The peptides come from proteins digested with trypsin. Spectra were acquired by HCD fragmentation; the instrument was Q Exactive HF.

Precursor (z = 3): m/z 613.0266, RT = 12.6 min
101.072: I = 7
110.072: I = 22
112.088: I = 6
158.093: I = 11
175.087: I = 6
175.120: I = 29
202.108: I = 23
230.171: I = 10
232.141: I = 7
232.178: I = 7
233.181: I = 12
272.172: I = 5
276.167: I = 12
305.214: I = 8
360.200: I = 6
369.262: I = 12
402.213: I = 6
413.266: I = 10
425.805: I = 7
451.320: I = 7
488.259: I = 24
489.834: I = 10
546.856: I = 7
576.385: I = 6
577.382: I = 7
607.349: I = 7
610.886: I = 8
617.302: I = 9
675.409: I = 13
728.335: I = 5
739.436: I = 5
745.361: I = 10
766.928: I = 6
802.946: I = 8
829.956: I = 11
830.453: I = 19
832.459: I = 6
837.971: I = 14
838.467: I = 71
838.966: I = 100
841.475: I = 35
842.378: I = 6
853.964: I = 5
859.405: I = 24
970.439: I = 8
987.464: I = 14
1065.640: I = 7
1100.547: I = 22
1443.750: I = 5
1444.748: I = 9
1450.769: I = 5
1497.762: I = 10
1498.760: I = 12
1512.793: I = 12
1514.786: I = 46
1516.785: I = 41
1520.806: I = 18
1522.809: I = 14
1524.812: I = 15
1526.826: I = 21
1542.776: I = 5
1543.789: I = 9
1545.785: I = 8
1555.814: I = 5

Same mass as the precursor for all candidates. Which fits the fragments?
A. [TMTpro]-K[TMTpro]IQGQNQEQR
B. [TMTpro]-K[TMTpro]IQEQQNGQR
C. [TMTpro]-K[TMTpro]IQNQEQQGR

C; [TMTpro]-K[TMTpro]IQNQEQQGR.

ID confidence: 0.99
Peak annotations:
* 175.120 = y1+
* 488.259 = y4+
* 859.405 = y7+
* 1100.547 = y9+
* 987.464 = y8+
* 675.409 = b6++
* 369.262 = b1++
* 158.093 = y1-NH3+
* 489.834 = b3++
* 745.361 = y6+
* 617.302 = y5+
* 305.214 = whole tag
* 610.886 = b5++
* 970.439 = y8-NH3+
* 425.805 = b2++
* 232.141 = y2+
* 101.072 = Imm-Q
* 607.349 = precursor-NH3+++
* 546.856 = b4++
* 360.200 = y3+
* 112.088 = Imm-R-NH3
* 842.378 = y7-NH3+
* 728.335 = y6-NH3+
* 739.436 = b7++